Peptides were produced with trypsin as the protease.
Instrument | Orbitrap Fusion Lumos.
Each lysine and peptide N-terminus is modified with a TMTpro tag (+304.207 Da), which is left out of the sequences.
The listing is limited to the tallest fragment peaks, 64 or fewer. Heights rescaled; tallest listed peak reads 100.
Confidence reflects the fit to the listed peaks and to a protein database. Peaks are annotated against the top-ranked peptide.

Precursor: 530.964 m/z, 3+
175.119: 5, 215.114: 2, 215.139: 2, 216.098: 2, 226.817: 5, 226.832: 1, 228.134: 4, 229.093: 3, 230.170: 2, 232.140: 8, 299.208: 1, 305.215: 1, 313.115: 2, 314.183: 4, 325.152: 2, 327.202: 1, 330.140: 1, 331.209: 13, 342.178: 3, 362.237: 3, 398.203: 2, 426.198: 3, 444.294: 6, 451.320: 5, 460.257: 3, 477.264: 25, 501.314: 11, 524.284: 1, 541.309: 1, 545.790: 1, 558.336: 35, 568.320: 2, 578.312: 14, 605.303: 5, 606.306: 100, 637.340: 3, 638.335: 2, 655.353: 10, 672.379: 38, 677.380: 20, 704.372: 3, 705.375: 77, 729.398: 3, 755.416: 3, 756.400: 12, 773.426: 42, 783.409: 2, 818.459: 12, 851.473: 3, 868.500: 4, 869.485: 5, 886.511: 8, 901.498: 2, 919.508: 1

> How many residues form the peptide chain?
Its length is 13 residues.

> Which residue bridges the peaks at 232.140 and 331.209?
The step is 99.069; valine (V) has residue mass 99.068 and matches it.

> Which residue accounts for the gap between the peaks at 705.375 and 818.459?
For a gap of 113.084, the match is leucine or isoleucine (L/I), with residue mass 113.084.

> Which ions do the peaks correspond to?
{"y1": 175.119, "y2": 232.140, "y3": 331.209, "y4": 444.294, "y5": 501.314, "y6": 558.336, "y7": 672.379, "y8": 773.426, "y9": 886.511, "b1": 362.237, "b2": 477.264, "b3": 606.306, "b4": 705.375, "b5": 818.459, "b6": 919.508, "y2-NH3": 215.114, "y3-NH3": 314.183, "y6-NH3": 541.309, "y7-NH3": 655.353, "y8-H2O": 755.416, "y8-NH3": 756.400, "y9-H2O": 868.500, "y9-NH3": 869.485, "b6-H2O": 901.498, "a3": 578.312, "a4": 677.380, "int. LT": 215.139, "int. TN": 216.098, "int. GGL": 228.134, "int. NGG": 229.093, "int. GGLV": 327.202, "int. TNGG": 330.140, "int. NGGL": 342.178, "intact tag": 305.215}

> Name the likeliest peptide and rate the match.
GDEVLTNGGLVGR
Assignment confidence: 99%
Other candidates: none found